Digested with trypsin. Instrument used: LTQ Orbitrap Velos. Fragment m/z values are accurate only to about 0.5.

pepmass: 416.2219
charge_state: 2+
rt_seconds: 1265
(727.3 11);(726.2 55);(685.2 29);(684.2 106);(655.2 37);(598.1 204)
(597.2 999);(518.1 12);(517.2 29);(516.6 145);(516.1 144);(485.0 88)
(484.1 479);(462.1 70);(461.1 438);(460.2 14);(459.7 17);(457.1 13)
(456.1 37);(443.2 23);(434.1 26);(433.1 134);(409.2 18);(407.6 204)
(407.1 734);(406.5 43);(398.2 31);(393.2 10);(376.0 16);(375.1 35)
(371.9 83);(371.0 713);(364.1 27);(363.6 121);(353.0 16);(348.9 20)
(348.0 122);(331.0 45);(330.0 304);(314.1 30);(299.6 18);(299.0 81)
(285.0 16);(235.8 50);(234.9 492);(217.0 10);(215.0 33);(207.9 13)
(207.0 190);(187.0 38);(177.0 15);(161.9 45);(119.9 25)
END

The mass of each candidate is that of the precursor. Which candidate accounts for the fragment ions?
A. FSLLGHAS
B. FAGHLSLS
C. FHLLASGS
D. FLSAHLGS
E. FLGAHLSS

A, which is FSLLGHAS. Matches among the b and y ions: 14 for A, 4 for B, 6 for C, 6 for D and 4 for E.

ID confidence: 0.99
Fragment ions:
ion	m/z
y2	177.0
a2	207.0
b2	234.9
y6^2	299.0
y3	314.1
b3-H2O	330.0
b3	348.0
b7^2	363.6
y4	371.0
y4 M+1	371.9
precursor-H2O^2	407.1
a4	433.1
b4-H2O	443.2
b4	461.1
b4 M+1	462.1
y5	484.1
y5 M+1	485.0
y6	597.2
y6 M+1	598.1
b6	655.2
y7	684.2
y7 M+1	685.2
b7	726.2
b7 M+1	727.3